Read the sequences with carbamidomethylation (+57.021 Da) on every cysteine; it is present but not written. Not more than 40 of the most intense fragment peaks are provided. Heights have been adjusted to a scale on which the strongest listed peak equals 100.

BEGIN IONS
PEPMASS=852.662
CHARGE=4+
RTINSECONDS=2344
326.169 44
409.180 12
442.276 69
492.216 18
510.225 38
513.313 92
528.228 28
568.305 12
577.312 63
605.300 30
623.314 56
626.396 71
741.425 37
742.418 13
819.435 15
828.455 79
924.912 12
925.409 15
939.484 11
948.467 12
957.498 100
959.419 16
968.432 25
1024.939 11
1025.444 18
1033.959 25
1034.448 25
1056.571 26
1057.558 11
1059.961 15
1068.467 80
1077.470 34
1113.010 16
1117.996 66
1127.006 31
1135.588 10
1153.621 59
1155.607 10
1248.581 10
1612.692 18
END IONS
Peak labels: -
Peptide candidates: no confident match

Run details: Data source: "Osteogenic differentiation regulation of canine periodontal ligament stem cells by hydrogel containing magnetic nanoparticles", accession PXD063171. The sample was obtained from Canis lupus lupus. Experimental condition: material: periodontal ligament stem cells. Proteins were cut into peptides with trypsin. Mass spectrometer used: Q Exactive.